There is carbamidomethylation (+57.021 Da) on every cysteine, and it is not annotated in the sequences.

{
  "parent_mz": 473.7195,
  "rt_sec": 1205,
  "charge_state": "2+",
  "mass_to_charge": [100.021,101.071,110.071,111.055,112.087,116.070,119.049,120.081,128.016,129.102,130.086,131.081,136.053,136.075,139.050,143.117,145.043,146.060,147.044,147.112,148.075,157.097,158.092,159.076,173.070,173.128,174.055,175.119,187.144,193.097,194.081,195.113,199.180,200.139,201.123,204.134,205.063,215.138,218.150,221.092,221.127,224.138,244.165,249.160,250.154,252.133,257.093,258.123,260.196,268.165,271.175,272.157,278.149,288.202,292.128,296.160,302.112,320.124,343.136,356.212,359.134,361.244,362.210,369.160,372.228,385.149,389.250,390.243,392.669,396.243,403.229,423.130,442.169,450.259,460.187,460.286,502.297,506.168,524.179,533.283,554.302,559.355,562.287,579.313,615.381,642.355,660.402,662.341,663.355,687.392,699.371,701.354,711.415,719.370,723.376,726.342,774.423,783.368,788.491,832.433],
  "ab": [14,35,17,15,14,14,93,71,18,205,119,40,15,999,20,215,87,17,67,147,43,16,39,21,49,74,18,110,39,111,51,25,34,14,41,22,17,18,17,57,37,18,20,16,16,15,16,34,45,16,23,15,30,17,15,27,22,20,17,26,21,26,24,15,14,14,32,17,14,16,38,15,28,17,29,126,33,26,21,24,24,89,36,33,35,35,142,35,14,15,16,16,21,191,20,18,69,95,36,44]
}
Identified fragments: 136.075 = immonium Y, 129.102 = y1-H2O, 719.370 = y6-CH4SO, 147.112 = y1, 130.086 = y1-NH3, 193.097 = a2, 783.368 = y6, 221.092 = b2, 260.196 = y2, 562.287 = y4-NH3, 579.313 = y4, 361.244 = y3, 524.179 = internal GM[Oxidation]W[Dioxidation]T, 726.342 = y5, 423.130 = internal GM[Oxidation]W[Dioxidation]
Peptide call: YGM[Oxidation]W[Dioxidation]TIK [more likely than not, 75%]; alternatively other [less likely, 25%]
Measured neutral mass: 945.424 Da

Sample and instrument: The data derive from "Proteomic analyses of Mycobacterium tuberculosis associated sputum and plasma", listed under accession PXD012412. Organisms in this study: Mycobacterium tuberculosis and Homo sapiens. Experimental condition: material: blood plasma; extract: FASP tryptic digest. Digest: trypsin. Spectra were acquired by HCD fragmentation; the instrument was Q Exactive.